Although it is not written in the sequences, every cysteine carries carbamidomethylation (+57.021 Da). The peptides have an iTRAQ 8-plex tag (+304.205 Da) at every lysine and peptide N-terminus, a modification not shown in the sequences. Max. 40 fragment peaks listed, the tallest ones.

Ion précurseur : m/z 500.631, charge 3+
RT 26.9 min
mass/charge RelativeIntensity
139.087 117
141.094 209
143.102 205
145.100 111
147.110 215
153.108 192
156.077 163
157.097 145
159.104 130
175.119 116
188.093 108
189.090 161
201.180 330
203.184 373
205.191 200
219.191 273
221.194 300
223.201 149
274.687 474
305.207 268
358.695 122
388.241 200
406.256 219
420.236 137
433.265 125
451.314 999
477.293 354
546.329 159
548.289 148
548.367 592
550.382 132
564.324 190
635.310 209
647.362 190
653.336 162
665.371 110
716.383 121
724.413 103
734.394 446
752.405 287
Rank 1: TASTSLSPK
Chance of being right: 0.99
Could also be: none
Formula: C51[13C]14H114N16[15N]2O21
Matched intensity: 45%
Cleavages seen: 7 of 8
Precursor neutral mass: 1498.871 Da
Interpreted peaks: 451.314 y1; 548.367 y2; 274.687 y2(2+); 406.256 b1; 477.293 b2; 564.324 b3; 665.371 b4; 752.405 b5; 647.362 b4-H2O; 734.394 b5-H2O; 305.207 tag ion

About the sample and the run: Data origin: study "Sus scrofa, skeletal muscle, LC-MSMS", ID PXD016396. The biological source of the sample is Sus scrofa domesticus. Cleaved with trypsin. Instrument: Orbitrap Fusion, HCD.